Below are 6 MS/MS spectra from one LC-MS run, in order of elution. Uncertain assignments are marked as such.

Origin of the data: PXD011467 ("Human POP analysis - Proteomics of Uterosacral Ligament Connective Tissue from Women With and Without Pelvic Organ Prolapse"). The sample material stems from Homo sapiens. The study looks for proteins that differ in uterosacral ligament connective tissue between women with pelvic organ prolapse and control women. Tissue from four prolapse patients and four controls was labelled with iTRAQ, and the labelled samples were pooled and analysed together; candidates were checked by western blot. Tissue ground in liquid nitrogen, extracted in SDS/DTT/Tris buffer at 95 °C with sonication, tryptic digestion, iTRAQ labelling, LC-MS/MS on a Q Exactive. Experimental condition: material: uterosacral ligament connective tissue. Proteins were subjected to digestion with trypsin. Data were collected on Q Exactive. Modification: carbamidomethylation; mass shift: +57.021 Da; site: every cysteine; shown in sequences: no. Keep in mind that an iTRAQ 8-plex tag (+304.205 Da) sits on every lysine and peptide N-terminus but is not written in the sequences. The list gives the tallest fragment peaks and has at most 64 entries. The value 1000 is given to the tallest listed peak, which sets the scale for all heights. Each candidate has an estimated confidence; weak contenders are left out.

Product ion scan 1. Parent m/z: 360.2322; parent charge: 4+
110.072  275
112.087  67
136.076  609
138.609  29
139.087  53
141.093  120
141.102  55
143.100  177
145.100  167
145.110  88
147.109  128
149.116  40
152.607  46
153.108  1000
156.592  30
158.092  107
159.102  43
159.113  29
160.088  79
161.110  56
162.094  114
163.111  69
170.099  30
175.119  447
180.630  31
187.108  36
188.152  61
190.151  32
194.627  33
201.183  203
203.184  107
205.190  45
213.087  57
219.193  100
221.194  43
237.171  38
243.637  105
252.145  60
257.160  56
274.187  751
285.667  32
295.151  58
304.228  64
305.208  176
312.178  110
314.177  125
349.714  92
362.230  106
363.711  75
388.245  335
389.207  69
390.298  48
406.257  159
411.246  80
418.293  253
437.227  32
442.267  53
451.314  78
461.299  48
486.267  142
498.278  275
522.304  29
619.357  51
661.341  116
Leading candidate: TIKPDVR selected as M+1
P(correct): 99%
Mods: only the fixed ones | Calculated mass: 1435.8972 Da | Bond coverage: 4 of 6 | Source protein: Fibronectin (FN1, P02751) | Species: Homo sapiens | Neutral mass: 1436.900 Da (M+1 peak) | Stretches of unproven order: I2-K3, P4-D5
Peak labels: 112.087 is imm. R-NH3 | 158.092 is y1-NH3 | 175.119 is y1 | 243.637 is y4^2 | 257.160 is y2-NH3 | 274.187 is y2 | 406.257 is b1 | 486.267 is y4

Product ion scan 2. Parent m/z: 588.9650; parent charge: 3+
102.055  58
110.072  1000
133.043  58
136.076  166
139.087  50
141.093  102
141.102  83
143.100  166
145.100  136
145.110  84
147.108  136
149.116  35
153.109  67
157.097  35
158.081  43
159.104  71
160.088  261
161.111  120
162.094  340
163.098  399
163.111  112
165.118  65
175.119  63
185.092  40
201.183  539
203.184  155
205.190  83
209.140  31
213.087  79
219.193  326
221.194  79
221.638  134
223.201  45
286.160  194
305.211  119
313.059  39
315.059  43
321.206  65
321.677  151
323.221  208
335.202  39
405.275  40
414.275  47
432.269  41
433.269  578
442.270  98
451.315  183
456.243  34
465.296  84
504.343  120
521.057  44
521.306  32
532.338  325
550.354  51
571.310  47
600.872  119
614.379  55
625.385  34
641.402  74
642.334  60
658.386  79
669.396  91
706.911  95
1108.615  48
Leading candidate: not identified
Neutral mass: 1763.873 Da

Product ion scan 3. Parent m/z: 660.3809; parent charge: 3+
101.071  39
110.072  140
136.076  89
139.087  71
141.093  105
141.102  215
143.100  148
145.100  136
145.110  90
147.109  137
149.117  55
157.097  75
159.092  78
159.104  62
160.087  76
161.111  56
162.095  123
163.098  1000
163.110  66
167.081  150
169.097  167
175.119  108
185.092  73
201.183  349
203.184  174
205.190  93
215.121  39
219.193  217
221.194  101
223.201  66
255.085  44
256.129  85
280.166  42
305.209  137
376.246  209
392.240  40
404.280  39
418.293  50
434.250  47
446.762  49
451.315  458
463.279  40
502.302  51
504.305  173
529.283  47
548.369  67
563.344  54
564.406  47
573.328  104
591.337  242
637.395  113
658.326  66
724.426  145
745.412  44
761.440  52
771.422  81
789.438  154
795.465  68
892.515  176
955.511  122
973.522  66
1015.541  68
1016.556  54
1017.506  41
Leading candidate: AQSPTPSLPASWK selected as M+1
P(correct): 99%
Mods: only the fixed ones | Calculated mass: 1977.1145 Da | Bond coverage: 10 of 12 | Source protein: Synaptopodin-2 (SYNPO2, Q9UMS6) | Species: Homo sapiens | Neutral mass: 1978.121 Da (M+1 peak) | Stretches of unproven order: P4-T5, P6-S7
Peak labels: 101.071 is imm. Q | 159.092 is imm. W | 256.129 is internal PAS | 305.209 is tag ion | 376.246 is b1 | 446.762 is y5^2 | 451.315 is y1 | 504.305 is b2 | 563.344 is a3 | 573.328 is b3-H2O | 591.337 is b3 | 637.395 is y2 | 724.426 is y3 | 761.440 is a5 | 771.422 is b5-H2O | 789.438 is b5 | 795.465 is y4 | 892.515 is y5 | 955.511 is b7-H2O | 973.522 is b7

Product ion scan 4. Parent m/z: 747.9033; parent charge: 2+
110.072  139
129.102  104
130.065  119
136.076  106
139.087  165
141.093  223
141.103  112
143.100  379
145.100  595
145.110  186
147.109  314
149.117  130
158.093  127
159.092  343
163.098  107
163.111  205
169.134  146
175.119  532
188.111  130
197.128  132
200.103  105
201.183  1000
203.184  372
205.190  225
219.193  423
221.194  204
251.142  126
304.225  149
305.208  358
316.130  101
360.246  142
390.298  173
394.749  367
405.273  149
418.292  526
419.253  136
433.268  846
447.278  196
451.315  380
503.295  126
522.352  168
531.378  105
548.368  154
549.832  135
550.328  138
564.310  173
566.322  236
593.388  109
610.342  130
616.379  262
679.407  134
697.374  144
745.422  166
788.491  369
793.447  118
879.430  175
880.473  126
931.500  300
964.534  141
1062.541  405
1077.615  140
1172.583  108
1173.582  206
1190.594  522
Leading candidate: QMWELSAVAR
P(correct): 99%
Mods: only the fixed ones | Calculated mass: 1493.7967 Da | Error: -3.1 ppm | Bond coverage: 6 of 9 | Source protein: Annexin A6 (ANXA6, P08133) | Species: Homo sapiens | Neutral mass: 1493.792 Da | Termini: one end was not made by the enzyme | Stretches of unproven order: S6-A9
Peak labels: 158.093 is y1-NH3 | 159.092 is imm. W | 175.119 is y1 | 405.273 is a1 | 433.268 is b1 | 503.295 is y5 | 564.310 is b2 | 616.379 is y6 | 745.422 is y7 | 879.430 is b4 | 931.500 is y8 | 1062.541 is y9

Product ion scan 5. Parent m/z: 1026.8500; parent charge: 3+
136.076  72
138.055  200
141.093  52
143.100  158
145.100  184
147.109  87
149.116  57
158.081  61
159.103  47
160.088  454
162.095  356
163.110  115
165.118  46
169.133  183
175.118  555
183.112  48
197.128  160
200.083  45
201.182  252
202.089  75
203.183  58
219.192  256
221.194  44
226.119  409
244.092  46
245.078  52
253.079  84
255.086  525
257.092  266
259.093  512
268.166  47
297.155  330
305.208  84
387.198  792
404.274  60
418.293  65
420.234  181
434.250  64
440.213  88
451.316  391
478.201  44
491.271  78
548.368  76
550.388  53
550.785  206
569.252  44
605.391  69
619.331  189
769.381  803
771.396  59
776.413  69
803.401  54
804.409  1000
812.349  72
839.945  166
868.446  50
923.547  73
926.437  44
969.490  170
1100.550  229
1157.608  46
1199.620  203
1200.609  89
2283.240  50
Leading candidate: DAQGQPQAVPVAGDENEVTVPGLDPDR
P(correct): 90%
Mods: only the fixed ones | Calculated mass: 3077.5208 Da | Error: +2.4 ppm | Bond coverage: 11 of 26 | Source protein: Tenascin-X (TNXB, P22105) | Species: Homo sapiens | Neutral mass: 3077.528 Da | Stretches of unproven order: G4-Q5, P6-A8, P10-V18, P21-D24, P25-D26
Peak labels: 175.118 is y1 | 244.092 is internal AGD | 268.166 is internal AVP | 297.155 is internal PQA | 305.208 is tag ion | 387.198 is y3 | 420.234 is b1 | 440.213 is internal PVAGD | 491.271 is b2 | 569.252 is internal PVAGDE | 619.331 is b3 | 769.381 is y7 | 776.413 is a5 | 804.409 is b5 | 868.446 is y8 | 969.490 is y9 | 1100.550 is b8 | 1199.620 is b9

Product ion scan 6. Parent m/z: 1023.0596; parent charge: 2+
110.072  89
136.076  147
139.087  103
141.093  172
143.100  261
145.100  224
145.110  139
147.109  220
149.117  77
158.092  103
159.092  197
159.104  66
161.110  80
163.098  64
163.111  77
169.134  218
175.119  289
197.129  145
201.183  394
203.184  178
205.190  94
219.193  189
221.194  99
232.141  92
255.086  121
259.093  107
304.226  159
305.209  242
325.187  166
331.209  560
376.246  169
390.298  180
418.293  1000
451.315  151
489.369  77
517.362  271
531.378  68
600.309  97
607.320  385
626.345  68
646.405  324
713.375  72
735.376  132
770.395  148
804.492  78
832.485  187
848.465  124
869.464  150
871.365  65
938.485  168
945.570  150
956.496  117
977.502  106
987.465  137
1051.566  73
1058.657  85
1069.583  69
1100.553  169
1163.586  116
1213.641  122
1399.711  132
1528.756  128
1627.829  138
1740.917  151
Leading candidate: LVEWIIVQCGPDVGR
P(correct): 99%
Mods: only the fixed ones | Calculated mass: 2044.1082 Da | Error: -1.8 ppm | Bond coverage: 10 of 14 | Source protein: Transgelin (TAGLN, Q01995) | Species: Homo sapiens | Neutral mass: 2044.105 Da | Stretches of unproven order: V7-C9, G10-D12
Peak labels: 158.092 is y1-NH3 | 159.092 is imm. W | 175.119 is y1 | 232.141 is y2 | 331.209 is y3 | 390.298 is a1 | 418.293 is b1 | 489.369 is a2 | 517.362 is b2 | 600.309 is y6 | 607.320 is y11^2 | 646.405 is b3 | 804.492 is a4 | 832.485 is b4 | 871.365 is y8-NH3 | 945.570 is b5 | 987.465 is y9 | 1058.657 is b6 | 1100.553 is y10 | 1213.641 is y11 | 1399.711 is y12 | 1528.756 is y13 | 1627.829 is y14